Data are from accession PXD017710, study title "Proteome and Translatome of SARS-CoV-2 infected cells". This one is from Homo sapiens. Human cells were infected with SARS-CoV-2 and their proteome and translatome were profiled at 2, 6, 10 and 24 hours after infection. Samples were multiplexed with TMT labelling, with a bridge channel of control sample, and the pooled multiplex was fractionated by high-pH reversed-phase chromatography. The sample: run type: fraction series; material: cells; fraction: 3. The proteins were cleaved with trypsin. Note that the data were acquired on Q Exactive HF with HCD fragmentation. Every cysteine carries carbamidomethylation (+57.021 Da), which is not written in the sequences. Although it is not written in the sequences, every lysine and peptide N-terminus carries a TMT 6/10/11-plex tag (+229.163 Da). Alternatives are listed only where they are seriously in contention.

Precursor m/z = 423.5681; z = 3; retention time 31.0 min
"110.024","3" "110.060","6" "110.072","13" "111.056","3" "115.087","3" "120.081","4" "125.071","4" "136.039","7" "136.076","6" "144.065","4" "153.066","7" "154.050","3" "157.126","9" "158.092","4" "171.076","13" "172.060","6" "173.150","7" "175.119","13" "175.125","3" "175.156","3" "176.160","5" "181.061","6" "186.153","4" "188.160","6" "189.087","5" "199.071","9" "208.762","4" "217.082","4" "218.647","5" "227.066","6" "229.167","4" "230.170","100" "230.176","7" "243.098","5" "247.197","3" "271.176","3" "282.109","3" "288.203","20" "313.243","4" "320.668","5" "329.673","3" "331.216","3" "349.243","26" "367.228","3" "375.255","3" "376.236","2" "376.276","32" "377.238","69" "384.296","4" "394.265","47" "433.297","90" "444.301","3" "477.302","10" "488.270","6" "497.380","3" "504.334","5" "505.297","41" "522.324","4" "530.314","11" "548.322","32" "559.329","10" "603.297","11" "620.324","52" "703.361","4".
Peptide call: FQDTDGK
Assignment confidence: 99%
Not ruled out: nothing close
PTMs: only the fixed ones; Chemical formula: C50[13C]8H91N11[15N]2O18; Matched intensity: 63%; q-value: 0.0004; Organism: Homo sapiens; Residues whose order the peaks leave open: none
What each peak is: F immonium at 120.081, int(DT-CO) at 189.087, int(DT-H2O) at 199.071, int(DT) at 217.082, tag ion at 230.170, a1 at 349.243, y1 at 376.276, b1 at 377.238, y2 at 433.297, a2 at 477.302, b2-NH3 at 488.270, b2 at 505.297, y3-H2O at 530.314, y3 at 548.322, b3-NH3 at 603.297, b3 at 620.324, b4-H2O at 703.361